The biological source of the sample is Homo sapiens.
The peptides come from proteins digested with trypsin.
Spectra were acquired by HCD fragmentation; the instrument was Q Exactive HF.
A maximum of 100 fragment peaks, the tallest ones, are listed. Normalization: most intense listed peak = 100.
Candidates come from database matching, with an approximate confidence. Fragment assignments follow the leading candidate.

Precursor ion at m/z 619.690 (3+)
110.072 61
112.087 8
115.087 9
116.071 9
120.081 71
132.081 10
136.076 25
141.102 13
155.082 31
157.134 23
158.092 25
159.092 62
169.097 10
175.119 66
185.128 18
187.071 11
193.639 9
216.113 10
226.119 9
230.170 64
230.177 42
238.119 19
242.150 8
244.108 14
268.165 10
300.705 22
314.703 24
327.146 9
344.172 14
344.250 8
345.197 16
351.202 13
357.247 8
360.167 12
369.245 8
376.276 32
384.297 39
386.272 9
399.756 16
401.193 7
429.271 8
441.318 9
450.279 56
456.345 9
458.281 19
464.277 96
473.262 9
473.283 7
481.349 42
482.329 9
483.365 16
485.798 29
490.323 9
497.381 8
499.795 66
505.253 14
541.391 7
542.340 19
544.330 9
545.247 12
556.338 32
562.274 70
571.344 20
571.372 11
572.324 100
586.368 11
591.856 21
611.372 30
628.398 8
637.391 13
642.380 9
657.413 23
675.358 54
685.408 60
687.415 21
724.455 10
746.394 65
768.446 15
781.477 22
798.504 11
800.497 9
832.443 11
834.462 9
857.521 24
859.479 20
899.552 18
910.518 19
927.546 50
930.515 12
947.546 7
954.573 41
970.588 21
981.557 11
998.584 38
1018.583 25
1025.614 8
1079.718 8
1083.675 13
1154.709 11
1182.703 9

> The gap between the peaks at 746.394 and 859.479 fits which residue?
A difference of 113.085 is observed; it matches leucine or isoleucine (L/I), residue mass 113.084.

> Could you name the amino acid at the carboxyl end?
Arginine, symbol R.

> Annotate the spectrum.
y1 +R	175.119
y4 +SGW	505.253
y5 +G	562.274
y6 +L	675.358
y7 +A	746.394
y8 +L	859.479
y9 +A	930.515
b1 +[TMT6plex]-R	386.272
b1 2+	193.639
b3 +LE	628.398
b3 2+	314.703
b5 +LG	798.504
b5 2+	399.756
b6 +E	927.546
b6 2+	464.277
b7 +A	998.584
b7 2+	499.795
b8 2+ +L	556.338
b9 +A	1182.703
b9 2+	591.856
y1-NH3	158.092
y2-NH3	344.172
y3-NH3	401.193
y5-NH3	545.247
b2-H2O	481.349
b2-NH3	482.329
b3-NH3	611.372
b4-NH3	724.455
b5-NH3	781.477
b6-NH3	910.518
b7-NH3	981.557
a6	899.552
a7	970.588
a9	1154.709
int(AL-CO)	157.134
int(AL)	185.128
int(GE)	187.071
int(GW-CO)	216.113
int(ALG)	242.150
int(GW)	244.108
R-NH3 immonium	112.087
W immonium	159.092
intact tag	230.170

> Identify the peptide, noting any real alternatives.
[TMT6plex]-RLELGEALALGSGWR
Conf.: firm, 99%
Next best: -

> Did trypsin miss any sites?
No cut occurred after R1, so the count is 1.

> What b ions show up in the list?
b1, b3, b5, b6, b7, b8 and b9.